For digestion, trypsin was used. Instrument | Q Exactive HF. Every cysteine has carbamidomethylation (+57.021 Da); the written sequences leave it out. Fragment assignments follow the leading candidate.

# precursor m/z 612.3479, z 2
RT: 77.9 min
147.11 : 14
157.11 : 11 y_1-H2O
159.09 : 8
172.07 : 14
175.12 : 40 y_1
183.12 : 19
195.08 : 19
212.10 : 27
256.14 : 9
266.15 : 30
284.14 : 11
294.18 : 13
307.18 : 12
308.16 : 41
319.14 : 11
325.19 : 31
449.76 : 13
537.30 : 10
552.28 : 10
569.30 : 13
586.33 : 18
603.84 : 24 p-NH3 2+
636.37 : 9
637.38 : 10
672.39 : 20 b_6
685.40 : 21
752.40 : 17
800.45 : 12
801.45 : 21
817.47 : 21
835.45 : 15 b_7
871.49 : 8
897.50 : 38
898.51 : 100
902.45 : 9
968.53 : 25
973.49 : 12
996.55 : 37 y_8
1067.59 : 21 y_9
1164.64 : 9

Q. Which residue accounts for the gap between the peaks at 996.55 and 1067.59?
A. The peaks are 71.04 apart, matching alanine (A) with residue mass 71.04.

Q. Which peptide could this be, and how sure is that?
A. RAPYIAYLTR
Probability correct: 99%
Runners-up: none